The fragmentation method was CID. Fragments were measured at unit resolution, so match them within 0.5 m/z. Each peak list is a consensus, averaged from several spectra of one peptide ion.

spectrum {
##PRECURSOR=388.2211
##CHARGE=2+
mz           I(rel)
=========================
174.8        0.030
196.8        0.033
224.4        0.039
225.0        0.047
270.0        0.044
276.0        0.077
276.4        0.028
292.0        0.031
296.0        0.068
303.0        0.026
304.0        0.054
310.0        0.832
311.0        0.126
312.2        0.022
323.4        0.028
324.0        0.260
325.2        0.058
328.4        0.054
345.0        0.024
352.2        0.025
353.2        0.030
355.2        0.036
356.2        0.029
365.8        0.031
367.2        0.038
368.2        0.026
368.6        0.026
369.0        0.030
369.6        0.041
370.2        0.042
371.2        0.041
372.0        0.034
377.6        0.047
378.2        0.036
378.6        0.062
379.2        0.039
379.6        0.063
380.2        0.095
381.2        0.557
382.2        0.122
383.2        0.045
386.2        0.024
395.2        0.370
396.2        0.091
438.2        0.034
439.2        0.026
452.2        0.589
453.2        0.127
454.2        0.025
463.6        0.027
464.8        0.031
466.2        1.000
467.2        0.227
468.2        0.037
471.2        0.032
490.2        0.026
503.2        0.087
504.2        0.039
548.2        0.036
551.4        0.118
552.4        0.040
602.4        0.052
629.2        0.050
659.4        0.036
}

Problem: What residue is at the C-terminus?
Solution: K, that is, lysine.

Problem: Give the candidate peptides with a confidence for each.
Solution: E(pyro)IVAAYK
Certainty: 95%

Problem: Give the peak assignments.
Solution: 466.2 b5, 310.0 y2, 452.2 y4, 381.2 y3, 395.2 b4, 324.0 b3, 467.2 b5 iso1, 453.2 y4 iso1, 382.2 y3 iso1, 551.4 y5, 396.2 b4 iso1, 629.2 b6, 225.0 b2, 552.4 y5 iso1

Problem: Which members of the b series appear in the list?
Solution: b2, b3, b4, b5 and b6.